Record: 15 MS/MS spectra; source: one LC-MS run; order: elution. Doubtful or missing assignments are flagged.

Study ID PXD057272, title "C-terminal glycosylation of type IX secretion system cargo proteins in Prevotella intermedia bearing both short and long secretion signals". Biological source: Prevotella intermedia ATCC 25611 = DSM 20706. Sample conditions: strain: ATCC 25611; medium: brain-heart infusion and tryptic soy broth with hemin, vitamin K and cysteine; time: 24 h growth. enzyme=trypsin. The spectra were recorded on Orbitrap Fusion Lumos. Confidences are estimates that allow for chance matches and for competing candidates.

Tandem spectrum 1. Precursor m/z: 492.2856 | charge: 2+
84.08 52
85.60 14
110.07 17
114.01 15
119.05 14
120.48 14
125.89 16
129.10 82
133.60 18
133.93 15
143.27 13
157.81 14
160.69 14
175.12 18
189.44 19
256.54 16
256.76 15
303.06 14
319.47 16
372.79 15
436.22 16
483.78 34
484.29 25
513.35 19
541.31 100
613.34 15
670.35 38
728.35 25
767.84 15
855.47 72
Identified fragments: 175.12 (y1 +R); 541.31 (y5); 670.35 (y6 +E); 855.47 (y8 +GK); 483.78 (prec-17^2); 84.08 (Imm-K-17)
ID: KGKEPTAPR - 90%

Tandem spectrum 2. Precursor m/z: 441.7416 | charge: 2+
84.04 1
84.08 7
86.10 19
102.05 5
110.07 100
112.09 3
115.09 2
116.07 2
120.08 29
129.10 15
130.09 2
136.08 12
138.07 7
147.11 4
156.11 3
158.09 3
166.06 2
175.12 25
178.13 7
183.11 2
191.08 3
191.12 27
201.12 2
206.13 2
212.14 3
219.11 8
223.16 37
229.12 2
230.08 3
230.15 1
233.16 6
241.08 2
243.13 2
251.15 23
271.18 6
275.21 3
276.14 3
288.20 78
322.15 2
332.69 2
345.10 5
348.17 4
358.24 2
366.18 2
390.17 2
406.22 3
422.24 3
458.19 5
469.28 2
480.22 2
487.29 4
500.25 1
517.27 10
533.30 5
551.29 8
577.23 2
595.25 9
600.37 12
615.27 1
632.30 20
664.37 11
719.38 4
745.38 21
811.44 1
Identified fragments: 147.11 (y1 +K); 275.21 (y2 +K); 422.24 (y3 +M[+15.9949]); 551.29 (y4 +E); 664.37 (y5 +I); 332.69 (y5^2); 811.44 (y6 +F); 406.22 (y6^2); 219.11 (b2 +AF); 129.10 (y1-18); 130.09 (y1-17); 358.24 (y3-64); 487.29 (y4-64); 600.37 (y5-64); 191.12 (a2); 390.17 (internal-IEM[+15.9949]); 84.04 (Imm-E-18); 84.08 (Imm-K-17); 86.10 (Imm-L/I); 102.05 (Imm-E); 120.08 (Imm-F)
ID: AFIEM[+15.9949]KK - 95%
Likely interfering peptide: HLDNDIR [z=2] - 175.12 (y1); 251.15 (b2); 288.20 (y2); 366.18 (b3); 480.22 (b4); 517.27 (y4); 595.25 (b5); 632.30 (y5); 745.38 (y6)

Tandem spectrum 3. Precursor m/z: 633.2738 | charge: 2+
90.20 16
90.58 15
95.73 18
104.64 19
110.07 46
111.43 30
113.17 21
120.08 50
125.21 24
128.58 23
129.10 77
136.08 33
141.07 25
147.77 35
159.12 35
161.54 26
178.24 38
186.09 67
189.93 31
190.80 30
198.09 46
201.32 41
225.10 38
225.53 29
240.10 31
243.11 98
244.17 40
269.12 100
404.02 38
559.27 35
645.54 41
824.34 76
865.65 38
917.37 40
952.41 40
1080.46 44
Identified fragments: 1080.46 (y9); 186.09 (b2 +AN); 129.10 (y1-18)
ID: ANSENNTEVC[+57.0215]K - 50%; else another sequence or form - 50%

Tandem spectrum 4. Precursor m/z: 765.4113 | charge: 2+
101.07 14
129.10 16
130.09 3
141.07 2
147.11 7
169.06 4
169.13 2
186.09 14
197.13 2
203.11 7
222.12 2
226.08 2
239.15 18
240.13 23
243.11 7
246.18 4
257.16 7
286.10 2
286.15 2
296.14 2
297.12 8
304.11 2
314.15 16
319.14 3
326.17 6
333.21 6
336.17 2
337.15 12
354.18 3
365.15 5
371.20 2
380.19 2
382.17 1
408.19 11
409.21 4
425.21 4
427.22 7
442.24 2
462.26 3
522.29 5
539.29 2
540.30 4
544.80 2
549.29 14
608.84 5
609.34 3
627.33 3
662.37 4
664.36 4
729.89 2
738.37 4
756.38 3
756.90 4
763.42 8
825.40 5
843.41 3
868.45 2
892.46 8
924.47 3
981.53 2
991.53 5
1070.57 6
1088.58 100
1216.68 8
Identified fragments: none
ID: no confident match

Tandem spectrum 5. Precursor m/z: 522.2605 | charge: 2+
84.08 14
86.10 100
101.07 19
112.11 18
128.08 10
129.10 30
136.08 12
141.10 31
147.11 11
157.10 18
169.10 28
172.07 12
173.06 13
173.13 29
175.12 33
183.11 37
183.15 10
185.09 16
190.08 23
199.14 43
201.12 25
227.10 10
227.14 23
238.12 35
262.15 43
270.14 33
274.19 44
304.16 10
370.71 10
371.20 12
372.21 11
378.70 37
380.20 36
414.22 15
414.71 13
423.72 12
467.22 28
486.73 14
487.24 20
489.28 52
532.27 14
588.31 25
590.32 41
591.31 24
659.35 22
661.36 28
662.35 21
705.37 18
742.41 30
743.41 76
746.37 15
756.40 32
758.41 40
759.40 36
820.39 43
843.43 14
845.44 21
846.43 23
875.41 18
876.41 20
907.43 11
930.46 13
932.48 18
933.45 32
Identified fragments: none
ID: no reliable match

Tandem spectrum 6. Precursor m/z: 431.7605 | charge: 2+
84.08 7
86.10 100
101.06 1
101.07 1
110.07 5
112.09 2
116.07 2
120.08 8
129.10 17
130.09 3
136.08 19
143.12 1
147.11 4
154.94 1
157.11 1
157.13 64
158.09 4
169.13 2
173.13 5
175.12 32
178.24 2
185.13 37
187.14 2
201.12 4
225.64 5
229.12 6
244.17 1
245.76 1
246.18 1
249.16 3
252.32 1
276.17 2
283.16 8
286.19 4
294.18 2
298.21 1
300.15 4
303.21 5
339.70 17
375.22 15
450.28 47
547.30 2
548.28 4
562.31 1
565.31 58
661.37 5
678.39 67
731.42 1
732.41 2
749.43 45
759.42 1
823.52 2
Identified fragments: 175.12 (y1 +R); 450.28 (y3 +KF); 678.39 (y5 +DI); 339.70 (y5^2); 749.43 (y6 +A); 375.22 (y6^2); 185.13 (b2 +LA); 300.15 (b3 +D); 157.11 (y1-18); 158.09 (y1-17); 661.37 (y5-17); 731.42 (y6-18); 732.41 (y6-17); 157.13 (a2); 201.12 (internal-DI-28); 229.12 (internal-DI); 276.17 (internal-KF); 84.08 (Imm-K-17); 86.10 (Imm-L/I); 112.09 (Imm-R-17); 120.08 (Imm-F)
ID: LADIKFR - 50%; else LADIFKR - 15%; else another sequence or form - 35%

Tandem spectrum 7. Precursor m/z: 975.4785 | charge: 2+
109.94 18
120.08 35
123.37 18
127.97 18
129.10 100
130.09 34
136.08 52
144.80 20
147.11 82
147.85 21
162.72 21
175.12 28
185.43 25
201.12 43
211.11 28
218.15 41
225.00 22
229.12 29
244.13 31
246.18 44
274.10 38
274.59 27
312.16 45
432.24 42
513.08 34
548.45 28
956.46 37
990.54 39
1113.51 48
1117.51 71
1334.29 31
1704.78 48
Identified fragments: 147.11 (y1 +K); 246.18 (y2 +V); 432.24 (y4 +AD); 1117.51 (y10); 229.12 (b2 +EV); 1704.78 (b15); 129.10 (y1-18); 130.09 (y1-17); 211.11 (b2-18); 312.16 (b3-18); 201.12 (a2); 244.13 (internal-DK); 120.08 (Imm-F); 136.08 (Imm-Y)
ID: EVTFDKLGNTSYYADVK - 90%

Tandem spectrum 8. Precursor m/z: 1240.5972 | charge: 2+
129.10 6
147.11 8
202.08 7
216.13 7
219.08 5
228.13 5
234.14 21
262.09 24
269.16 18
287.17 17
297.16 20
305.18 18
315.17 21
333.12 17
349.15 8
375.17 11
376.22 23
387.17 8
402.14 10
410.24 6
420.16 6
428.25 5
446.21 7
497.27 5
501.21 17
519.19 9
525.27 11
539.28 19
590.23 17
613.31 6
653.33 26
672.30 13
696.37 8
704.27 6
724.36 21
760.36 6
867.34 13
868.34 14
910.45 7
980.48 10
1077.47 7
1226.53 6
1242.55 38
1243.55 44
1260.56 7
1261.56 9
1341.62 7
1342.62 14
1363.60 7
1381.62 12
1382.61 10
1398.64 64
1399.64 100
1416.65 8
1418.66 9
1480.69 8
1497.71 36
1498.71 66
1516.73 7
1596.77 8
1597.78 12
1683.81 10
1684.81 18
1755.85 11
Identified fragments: none
ID: no reliable match

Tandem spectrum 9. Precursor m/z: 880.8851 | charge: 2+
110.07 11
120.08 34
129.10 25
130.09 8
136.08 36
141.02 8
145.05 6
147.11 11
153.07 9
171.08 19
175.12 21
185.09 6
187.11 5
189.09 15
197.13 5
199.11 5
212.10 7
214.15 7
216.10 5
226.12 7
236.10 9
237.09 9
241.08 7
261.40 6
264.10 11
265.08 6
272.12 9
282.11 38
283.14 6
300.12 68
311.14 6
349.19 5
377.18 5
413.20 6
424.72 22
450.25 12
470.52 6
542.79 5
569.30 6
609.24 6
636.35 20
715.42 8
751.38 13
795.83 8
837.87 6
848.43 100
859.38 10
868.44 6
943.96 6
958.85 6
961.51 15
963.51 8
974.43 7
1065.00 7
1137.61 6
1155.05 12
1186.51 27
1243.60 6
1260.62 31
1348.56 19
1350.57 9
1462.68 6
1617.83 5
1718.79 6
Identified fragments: none
ID: none found

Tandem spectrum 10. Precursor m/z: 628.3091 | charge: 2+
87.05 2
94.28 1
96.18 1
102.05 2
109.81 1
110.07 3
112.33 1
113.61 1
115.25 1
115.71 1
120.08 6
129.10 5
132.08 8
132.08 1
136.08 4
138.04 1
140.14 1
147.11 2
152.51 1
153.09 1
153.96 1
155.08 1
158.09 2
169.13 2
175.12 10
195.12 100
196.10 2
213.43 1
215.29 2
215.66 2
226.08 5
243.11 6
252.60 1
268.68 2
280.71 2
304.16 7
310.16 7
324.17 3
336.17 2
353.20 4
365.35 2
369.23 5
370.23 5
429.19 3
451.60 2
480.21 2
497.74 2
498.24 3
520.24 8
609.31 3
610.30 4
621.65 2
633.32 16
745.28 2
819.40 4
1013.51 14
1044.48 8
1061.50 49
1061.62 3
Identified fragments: none
ID: unknown

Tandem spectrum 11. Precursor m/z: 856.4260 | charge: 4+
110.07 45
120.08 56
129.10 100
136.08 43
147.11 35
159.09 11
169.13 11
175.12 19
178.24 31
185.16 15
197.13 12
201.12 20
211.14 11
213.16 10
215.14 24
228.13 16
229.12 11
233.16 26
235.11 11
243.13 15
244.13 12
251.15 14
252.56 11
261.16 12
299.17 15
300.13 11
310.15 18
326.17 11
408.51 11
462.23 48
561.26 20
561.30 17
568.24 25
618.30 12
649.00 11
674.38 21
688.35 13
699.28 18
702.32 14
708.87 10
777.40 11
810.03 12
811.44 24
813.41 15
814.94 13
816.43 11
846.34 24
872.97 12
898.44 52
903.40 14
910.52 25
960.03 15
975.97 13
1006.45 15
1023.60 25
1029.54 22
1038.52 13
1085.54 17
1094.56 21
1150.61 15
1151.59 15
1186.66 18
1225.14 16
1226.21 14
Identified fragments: none
ID: no confident match

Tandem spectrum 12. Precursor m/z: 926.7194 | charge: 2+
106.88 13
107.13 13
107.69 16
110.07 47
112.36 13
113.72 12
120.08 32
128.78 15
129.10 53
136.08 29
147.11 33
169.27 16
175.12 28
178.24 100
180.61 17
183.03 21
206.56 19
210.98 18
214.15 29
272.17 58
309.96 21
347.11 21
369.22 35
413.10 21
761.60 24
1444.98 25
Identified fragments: none
ID: unassigned

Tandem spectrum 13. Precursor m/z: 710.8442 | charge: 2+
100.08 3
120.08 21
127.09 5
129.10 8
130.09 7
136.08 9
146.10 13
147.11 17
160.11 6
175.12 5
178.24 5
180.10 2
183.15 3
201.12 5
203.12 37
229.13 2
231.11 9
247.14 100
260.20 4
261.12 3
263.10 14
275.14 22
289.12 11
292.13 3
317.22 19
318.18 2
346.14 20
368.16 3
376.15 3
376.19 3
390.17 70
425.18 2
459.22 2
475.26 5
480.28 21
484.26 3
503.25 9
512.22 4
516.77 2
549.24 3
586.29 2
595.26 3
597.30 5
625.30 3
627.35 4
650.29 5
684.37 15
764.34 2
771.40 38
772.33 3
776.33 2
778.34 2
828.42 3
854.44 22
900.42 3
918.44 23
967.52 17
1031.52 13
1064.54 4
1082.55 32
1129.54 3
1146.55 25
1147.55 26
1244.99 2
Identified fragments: none
ID: unassigned

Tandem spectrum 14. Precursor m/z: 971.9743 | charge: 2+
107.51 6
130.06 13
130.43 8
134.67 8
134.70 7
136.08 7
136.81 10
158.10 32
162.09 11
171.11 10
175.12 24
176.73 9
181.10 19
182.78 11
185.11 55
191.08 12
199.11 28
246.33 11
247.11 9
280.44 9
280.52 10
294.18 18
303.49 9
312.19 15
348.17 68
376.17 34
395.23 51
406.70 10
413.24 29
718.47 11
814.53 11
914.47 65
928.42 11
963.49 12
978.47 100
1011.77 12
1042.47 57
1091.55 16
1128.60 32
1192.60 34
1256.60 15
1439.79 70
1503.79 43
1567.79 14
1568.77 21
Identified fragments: none
ID: no confident match

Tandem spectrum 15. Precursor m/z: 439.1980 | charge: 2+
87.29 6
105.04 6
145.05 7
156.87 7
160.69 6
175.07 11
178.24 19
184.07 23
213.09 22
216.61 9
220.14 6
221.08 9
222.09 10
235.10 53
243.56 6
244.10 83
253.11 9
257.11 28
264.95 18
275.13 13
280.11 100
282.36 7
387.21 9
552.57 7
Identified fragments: none
ID: unknown